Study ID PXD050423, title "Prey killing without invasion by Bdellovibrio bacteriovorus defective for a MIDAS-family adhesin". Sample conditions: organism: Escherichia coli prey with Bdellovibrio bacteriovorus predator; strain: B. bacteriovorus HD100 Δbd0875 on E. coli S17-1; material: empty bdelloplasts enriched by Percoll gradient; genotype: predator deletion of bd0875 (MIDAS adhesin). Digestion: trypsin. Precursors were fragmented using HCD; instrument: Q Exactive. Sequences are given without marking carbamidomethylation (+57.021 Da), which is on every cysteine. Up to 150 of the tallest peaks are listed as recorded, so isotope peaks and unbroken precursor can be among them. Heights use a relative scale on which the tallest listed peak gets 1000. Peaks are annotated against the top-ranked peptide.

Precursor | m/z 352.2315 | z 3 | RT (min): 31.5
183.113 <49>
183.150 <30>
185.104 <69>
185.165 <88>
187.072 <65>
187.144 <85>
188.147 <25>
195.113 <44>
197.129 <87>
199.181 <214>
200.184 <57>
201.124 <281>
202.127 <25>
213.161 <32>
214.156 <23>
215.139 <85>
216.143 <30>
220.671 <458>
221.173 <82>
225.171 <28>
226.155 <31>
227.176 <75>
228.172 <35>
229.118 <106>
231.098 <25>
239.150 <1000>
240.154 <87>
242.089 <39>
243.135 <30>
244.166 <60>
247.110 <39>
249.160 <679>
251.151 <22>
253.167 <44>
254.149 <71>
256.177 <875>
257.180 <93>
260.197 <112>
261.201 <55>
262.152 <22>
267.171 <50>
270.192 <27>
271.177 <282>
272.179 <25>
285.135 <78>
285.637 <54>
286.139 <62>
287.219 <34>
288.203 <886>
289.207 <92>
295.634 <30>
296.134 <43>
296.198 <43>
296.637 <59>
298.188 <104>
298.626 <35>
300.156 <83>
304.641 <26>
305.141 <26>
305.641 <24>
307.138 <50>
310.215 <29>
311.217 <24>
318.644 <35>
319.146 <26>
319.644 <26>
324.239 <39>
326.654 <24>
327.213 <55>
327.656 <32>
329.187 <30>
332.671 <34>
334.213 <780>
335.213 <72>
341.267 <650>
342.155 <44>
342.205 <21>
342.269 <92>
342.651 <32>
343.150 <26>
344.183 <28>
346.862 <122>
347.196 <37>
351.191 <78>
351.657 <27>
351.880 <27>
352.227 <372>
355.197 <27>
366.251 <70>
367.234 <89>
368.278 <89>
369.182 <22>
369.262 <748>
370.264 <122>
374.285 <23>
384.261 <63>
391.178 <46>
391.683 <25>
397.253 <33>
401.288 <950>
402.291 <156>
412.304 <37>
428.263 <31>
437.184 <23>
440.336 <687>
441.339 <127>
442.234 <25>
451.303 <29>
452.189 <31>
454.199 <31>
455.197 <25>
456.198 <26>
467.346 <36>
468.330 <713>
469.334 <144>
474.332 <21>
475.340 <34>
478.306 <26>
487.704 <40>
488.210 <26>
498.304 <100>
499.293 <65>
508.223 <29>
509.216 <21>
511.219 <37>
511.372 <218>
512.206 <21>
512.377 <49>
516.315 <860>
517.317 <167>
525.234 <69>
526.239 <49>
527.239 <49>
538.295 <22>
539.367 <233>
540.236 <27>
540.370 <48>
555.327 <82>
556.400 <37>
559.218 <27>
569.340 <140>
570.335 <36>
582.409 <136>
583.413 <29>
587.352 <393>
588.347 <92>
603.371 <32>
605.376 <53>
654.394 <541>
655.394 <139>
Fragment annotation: {"185.17": "int(LV-CO)", "187.07": "int(AD)", "199.18": "int(LI-CO)", "200.18": "int(LI-CO) iso1", "201.12": "int(DL-CO)", "202.13": "int(DL-CO) iso1", "213.16": "int(LV)", "226.16": "b4-NH3++", "227.18": "int(LI)", "229.12": "int(DL)", "239.15": "b2-NH3", "240.15": "b2-NH3 iso1", "256.18": "b2", "257.18": "b2 iso1", "267.17": "y7+++", "270.19": "y2-H2O", "271.18": "y2-NH3", "272.18": "y2-NH3 iso1", "286.14": "int(VAD)", "288.20": "y2", "289.21": "y2 iso1", "300.16": "int(ADL)", "341.27": "a3", "342.21": "int(DLI)", "342.27": "a3 iso1", "352.23": "precursor+++", "369.26": "b3", "370.26": "b3 iso1", "384.26": "y3-NH3", "401.29": "y3", "402.29": "y3 iso1", "440.34": "a4", "441.34": "a4 iso1", "451.30": "b4-NH3", "468.33": "b4", "469.33": "b4 iso1", "478.31": "y8++", "498.30": "y4-H2O", "499.29": "y4-NH3", "511.37": "a5", "512.38": "a5 iso1", "516.32": "y4", "517.32": "y4 iso1", "539.37": "b5", "540.37": "b5 iso1", "569.34": "y5-H2O", "587.35": "y5", "654.39": "b6", "655.39": "b6 iso1"}
Top hit: VRLVADLIR
Estimated probability: 99%
PTMs: none | Calculated mass: 1053.6659 Da | Precursor error: +6.4 ppm | Intensity explained: 67% | Cleavages seen: 7 of 8 | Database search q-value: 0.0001 | Observed mass: 1053.673 Da | Stretches of unproven order: I8-R9